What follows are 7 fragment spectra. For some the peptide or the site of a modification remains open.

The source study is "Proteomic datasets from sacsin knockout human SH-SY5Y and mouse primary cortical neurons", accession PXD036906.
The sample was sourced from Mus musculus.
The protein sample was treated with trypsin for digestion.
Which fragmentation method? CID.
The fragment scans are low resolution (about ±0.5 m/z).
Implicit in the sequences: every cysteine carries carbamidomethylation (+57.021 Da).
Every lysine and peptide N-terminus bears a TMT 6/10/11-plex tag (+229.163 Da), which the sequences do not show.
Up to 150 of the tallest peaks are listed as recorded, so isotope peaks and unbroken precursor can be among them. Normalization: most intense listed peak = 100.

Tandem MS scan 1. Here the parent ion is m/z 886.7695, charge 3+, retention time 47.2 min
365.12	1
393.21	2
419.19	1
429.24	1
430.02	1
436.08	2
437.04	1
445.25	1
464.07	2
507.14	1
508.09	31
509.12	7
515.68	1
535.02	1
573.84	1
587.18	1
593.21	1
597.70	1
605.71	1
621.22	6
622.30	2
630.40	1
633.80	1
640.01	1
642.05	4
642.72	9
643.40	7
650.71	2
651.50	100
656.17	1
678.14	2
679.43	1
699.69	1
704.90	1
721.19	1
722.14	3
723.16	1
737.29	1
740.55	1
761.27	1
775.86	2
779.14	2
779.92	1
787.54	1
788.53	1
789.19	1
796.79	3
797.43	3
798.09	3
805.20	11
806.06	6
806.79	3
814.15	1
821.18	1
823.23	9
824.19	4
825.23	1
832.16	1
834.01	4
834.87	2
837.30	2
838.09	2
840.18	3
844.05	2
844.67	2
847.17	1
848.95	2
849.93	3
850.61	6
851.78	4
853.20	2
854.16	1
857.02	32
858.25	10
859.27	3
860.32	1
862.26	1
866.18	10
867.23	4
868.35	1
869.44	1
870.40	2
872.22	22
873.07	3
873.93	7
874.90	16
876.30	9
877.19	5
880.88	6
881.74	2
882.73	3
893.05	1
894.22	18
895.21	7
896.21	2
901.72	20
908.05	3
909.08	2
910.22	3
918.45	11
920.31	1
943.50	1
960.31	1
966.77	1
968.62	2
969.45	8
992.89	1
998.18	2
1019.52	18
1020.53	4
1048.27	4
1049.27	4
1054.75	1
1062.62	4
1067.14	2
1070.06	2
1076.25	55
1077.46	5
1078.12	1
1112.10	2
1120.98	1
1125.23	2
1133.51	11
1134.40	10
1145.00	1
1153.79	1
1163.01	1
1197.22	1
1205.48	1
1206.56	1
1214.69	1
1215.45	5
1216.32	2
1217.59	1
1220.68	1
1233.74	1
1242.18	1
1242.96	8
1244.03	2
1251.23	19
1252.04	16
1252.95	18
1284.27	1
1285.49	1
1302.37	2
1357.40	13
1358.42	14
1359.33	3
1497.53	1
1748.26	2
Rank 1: YDITTAPGPPDQCRPPQVTCR (high)
Molecular formula: C110[13C]4H181N32[15N]O36S2
Error: -1.0 ppm
Explained intensity: 58%
Cleavages seen: 11 of 20
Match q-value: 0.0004
Measured neutral mass: 2657.287 Da
Residues the ladder does not order: P7-G8, P9-D11, Q12-R14, P15-Q17, T19-R21
Annotation: y3 at 436.08, y7 at 857.02, y10(2+) at 651.50, y15(2+) at 882.73, y16(2+) at 918.45, y17(2+) at 969.45, y18(2+) at 1019.52, y19(2+) at 1076.25, y20(2+) at 1133.51, b1 at 393.21, b2 at 508.09, b3 at 621.22, b4 at 722.14, b6 at 894.22, b8 at 1048.27, b11 at 1357.40, b14(2+) at 901.72, b17(2+) at 1062.62, b18(2+) at 1112.10, y7-NH3 at 840.18, y13-H2O(2+) at 796.79, b5-H2O at 805.20, b6-H2O at 876.30, a6 at 866.18, y10-NH3(2+) or y10-H2O(2+) at 642.72, b5 or b13(2+) at 823.23, y3 13C at 437.04, b2 13C at 509.12, b3 13C at 622.30, b4 13C at 723.16, b5-H2O 13C at 806.06, b6-H2O 13C at 877.19, b6 13C at 895.21, b11 13C at 1358.42

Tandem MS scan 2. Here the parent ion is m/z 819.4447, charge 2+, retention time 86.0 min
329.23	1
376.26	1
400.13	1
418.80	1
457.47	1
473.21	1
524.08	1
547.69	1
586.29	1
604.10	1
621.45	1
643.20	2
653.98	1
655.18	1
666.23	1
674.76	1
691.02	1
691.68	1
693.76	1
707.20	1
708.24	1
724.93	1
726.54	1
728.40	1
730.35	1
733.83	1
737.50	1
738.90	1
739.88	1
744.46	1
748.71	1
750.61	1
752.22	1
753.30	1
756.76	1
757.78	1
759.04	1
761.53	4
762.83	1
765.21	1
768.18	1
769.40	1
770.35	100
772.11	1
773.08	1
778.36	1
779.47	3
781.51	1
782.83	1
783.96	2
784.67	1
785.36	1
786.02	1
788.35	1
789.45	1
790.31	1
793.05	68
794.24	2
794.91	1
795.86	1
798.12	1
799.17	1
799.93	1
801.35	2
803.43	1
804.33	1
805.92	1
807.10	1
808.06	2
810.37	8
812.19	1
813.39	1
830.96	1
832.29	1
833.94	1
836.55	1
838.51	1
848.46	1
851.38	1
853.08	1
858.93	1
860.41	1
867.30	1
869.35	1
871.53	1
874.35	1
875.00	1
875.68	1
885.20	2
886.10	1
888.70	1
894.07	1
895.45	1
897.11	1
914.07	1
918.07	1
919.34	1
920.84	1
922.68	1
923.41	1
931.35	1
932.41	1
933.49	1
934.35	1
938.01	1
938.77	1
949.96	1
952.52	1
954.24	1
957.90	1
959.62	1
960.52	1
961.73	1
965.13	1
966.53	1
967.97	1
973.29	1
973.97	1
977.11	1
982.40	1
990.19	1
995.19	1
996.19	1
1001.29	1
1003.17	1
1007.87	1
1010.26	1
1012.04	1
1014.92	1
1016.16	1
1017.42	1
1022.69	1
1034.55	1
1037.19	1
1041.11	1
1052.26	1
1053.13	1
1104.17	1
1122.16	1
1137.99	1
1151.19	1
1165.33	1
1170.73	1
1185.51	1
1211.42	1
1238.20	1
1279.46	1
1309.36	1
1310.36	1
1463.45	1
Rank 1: VAS(ph)VSLEGLNLAR (low); else VASVS(ph)LEGLNLAR (low)
Measured neutral mass: 1636.875 Da
Annotation (best match): y6 at 643.20, precursor-H3PO4(2+) at 770.35, precursor-H2O(2+) at 810.37

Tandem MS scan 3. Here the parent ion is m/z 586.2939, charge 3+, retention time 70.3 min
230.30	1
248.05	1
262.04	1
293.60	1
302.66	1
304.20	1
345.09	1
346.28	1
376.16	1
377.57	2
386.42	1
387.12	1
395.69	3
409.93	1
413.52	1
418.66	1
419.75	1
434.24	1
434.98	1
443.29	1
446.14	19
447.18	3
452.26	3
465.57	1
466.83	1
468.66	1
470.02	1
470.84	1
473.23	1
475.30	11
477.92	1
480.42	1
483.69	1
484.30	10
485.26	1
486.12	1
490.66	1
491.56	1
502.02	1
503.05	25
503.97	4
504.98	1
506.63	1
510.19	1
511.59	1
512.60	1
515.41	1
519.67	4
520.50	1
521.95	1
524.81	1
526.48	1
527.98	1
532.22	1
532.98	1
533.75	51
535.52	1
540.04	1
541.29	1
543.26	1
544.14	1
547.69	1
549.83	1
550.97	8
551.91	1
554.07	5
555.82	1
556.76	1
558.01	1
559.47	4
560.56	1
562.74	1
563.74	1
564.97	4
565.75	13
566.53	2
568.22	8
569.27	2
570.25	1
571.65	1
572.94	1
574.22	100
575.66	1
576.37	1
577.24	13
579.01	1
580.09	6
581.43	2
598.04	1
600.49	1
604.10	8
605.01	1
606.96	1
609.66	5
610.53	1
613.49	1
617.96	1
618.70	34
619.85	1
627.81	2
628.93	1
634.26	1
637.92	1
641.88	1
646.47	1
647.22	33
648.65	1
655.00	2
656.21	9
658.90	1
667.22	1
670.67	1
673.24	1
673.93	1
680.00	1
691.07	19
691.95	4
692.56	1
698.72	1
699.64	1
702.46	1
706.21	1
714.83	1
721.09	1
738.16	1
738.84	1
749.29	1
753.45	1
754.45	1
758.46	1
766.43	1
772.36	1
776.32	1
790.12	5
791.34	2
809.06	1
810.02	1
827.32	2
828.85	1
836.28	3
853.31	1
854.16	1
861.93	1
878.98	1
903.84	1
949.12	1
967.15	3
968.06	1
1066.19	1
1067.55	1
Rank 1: ATS(ph)PSTLVSTGPSSR (medium); else AT(ph)SPSTLVSTGPSSR (very low); else ATSPS(ph)TLVSTGPSSR (very low)
Measured neutral mass: 1755.860 Da
Annotation (best match): y4 at 446.14, y5 at 503.05, y6 at 604.10, y7 at 691.07, y8 at 790.12, y8(2+) at 395.69, y9(2+) at 452.26, b7 at 967.15, b7(2+) at 484.30, b8(2+) at 533.75, b9(2+) at 577.24, b10(2+) at 627.81, b3-H2O at 550.97, b6-H2O at 836.28, b7-H2O(2+) at 475.30, b10-H2O(2+) at 618.70, b11-H2O(2+) at 647.22, b4-H3PO4 or b9-H2O(2+) at 568.22, b11(2+) or b12-H3PO4(2+) at 656.21, y4 13C at 447.18, y5 13C at 503.97, b3-H2O 13C at 551.91, y6 13C at 605.01, y7 13C at 691.95, b7 13C at 968.06

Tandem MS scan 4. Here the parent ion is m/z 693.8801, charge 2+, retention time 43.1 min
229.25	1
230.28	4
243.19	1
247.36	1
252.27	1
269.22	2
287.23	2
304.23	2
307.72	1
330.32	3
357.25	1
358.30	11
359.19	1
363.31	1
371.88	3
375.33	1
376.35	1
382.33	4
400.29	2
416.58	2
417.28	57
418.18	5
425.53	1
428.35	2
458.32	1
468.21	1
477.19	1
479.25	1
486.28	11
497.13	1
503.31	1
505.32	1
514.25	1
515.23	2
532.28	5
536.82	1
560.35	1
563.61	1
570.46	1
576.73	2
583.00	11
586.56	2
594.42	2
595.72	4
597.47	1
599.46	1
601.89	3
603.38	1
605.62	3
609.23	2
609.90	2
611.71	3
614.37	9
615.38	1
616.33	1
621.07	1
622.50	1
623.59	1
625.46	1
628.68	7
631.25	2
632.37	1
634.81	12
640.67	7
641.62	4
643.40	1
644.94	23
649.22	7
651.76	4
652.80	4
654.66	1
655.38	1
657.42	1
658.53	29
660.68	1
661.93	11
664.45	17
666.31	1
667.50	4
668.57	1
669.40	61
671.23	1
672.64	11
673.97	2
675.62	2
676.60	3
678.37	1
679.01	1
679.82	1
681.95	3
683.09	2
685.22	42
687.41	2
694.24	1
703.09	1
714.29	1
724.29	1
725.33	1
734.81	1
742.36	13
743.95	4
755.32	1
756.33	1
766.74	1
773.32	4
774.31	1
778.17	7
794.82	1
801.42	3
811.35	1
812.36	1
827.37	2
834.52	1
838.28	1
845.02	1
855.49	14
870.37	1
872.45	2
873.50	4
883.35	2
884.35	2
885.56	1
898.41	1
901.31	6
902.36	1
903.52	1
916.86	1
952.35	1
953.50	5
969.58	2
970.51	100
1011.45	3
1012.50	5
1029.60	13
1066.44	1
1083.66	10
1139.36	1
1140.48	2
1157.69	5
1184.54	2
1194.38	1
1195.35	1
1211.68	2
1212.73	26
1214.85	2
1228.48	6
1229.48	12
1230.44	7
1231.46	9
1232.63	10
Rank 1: QQQQLDLER (high)
Molecular formula: C55[13C]4H100N17[15N]O20
Error: -0.7 ppm
Explained intensity: 44%
Cleavages seen: 8 of 8
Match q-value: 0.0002
Measured neutral mass: 1385.746 Da
Residues the ladder does not order: none
Annotation: y3 at 417.28, y4 at 532.28, y8 at 1029.60, b1 at 358.30, b2 at 486.28, b3 at 614.37, b4 at 742.36, b5 at 855.49, b6 at 970.51, b7 at 1083.66, b8 at 1212.73, y3-NH3 at 400.29, y8-H2O at 1011.45, y8-NH3 at 1012.50, b6-NH3 at 953.50, a1 at 330.32, precursor-H2O(2+) at 685.22, b1 13C at 359.19, y3 13C at 418.18, b3 13C at 615.38

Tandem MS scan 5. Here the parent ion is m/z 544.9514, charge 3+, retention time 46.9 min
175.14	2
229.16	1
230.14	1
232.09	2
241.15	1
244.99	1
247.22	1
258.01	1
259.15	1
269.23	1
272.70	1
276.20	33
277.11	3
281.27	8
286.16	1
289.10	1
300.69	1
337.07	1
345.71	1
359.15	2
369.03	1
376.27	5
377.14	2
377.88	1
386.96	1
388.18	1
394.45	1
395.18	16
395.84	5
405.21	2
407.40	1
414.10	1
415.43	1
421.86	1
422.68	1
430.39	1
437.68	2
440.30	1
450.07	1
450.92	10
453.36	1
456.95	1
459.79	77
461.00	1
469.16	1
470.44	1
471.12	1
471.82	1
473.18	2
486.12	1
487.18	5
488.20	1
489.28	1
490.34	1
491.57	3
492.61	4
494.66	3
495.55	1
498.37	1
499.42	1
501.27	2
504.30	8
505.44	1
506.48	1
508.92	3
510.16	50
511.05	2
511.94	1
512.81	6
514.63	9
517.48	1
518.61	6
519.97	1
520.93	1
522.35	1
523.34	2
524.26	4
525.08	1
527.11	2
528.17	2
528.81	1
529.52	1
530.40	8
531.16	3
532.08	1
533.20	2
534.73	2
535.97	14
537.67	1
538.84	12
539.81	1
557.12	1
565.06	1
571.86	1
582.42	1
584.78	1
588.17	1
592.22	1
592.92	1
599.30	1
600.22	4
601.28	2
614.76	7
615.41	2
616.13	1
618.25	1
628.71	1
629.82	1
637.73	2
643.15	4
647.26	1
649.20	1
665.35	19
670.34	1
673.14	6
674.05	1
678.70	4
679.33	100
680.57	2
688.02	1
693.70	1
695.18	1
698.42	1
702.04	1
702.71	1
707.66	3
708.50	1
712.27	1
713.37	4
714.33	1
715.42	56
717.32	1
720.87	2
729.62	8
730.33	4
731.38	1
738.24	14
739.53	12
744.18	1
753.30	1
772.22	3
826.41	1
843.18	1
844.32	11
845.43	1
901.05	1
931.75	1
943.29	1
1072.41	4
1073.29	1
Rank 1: EQLDEVERETR (high)
Molecular formula: C64[13C]4H114N19[15N]O26
Error: +0.4 ppm
Explained intensity: 53%
Cleavages seen: 9 of 10
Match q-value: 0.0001
Measured neutral mass: 1631.832 Da
Residues the ladder does not order: V6-E7
Annotation: y2 at 276.20, y4(2+) at 281.27, y6(2+) at 395.18, y7(2+) at 459.79, y10(2+) at 637.73, b2 at 487.18, b3 at 600.22, b4 at 715.42, b5 at 844.32, b7 at 1072.41, b8(2+) at 614.76, b9(2+) at 679.33, b10(2+) at 729.62, y7-H2O(2+) at 450.92, precursor-H2O(3+) at 538.84, b2 13C at 488.20, b3 13C at 601.28, b5 13C at 845.43, b7 13C at 1073.29

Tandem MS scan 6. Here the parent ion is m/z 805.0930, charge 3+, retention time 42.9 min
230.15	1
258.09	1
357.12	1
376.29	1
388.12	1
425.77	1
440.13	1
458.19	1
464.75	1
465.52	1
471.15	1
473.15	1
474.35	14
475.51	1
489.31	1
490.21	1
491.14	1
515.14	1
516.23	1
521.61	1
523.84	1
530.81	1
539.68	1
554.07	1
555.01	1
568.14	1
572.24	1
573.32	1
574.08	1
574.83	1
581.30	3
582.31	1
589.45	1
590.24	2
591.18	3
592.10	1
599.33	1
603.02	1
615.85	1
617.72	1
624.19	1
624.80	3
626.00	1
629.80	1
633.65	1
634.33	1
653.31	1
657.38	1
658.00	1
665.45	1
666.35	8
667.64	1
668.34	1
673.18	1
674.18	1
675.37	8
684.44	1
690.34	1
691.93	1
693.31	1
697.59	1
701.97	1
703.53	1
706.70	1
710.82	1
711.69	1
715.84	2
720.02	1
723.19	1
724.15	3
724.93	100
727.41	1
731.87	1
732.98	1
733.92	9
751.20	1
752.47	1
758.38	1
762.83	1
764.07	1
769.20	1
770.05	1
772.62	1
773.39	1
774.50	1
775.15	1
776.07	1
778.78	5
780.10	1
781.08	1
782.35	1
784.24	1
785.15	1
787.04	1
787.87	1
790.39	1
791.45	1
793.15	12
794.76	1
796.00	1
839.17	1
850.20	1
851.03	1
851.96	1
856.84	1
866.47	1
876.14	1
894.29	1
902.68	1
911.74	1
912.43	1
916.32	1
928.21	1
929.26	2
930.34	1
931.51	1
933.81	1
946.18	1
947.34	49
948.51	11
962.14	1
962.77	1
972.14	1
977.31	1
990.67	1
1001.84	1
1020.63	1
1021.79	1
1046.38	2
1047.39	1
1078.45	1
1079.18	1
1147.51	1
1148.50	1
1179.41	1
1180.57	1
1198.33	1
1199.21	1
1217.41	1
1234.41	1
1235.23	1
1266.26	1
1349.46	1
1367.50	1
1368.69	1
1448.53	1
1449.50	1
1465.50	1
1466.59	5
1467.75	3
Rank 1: GTGASATTTTTSTVPCVTNK (fairly high)
Molecular formula: C94[13C]8H175N25[15N]2O37S
Error: -0.0 ppm
Explained intensity: 74%
Cleavages seen: 3 of 19
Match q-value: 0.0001
Measured neutral mass: 2412.257 Da
Residues the ladder does not order: G1-T13, P15-V17, T18-K20
Annotation: y3 at 591.18, y6 at 947.34, y6(2+) at 474.35, y7 at 1046.38, b14 at 1466.59, b14(2+) at 733.92, b11-H2O(2+) at 581.30, b12-H2O(2+) at 624.80, b13-H2O(2+) at 675.37, b14-H2O(2+) at 724.93, y3 13C at 592.10, y6 13C at 948.51, y7 13C at 1047.39, b14 13C at 1467.75

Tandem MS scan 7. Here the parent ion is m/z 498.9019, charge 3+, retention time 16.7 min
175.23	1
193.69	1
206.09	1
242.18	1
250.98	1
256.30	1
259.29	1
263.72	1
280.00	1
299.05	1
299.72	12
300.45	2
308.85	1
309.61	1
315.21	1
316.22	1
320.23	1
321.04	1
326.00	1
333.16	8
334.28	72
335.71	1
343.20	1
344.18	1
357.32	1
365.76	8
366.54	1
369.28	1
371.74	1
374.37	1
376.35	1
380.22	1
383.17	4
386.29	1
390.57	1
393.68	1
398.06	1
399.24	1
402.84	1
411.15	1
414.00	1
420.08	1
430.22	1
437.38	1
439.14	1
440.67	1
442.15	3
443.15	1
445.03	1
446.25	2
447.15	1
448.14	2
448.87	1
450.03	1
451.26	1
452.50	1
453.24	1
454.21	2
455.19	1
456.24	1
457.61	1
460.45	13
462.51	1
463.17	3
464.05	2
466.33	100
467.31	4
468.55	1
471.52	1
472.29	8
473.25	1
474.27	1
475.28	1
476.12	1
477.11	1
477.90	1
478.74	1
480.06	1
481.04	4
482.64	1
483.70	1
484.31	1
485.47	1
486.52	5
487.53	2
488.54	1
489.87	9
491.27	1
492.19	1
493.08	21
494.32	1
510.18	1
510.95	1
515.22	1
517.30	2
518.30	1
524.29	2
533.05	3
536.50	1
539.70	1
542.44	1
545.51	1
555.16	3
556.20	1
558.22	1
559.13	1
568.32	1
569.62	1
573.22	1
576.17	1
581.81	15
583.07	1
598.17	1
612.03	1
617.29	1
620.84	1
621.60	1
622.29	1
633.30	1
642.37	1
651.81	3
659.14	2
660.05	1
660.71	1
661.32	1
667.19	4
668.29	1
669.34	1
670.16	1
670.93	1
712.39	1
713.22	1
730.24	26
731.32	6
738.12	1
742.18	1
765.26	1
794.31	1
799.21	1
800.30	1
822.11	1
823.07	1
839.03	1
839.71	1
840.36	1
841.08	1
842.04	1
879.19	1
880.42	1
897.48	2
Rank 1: RPDS(ph)PGQDASR (high)
Molecular formula: C54[13C]4H97N19[15N]O24P
Error: +0.8 ppm
Explained intensity: 70%
Cleavages seen: 6 of 10
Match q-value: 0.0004
Measured neutral mass: 1493.684 Da
Residues the ladder does not order: P2-D3, P5-G6, A9-R11
Annotation: y3 at 333.16, y7 at 730.24, y7(2+) at 365.76, y8 at 897.48, y10(2+) at 555.16, b3(2+) at 299.72, b6(2+) at 460.45, b7(2+) at 524.29, b8(2+) at 581.81, b4-H3PO4(2+) at 334.28, b8-H3PO4(2+) at 533.05, b10-H2O(2+) at 651.81, precursor-H3PO4(3+) at 466.33, precursor-H2O(3+) at 493.08, y7 13C at 731.32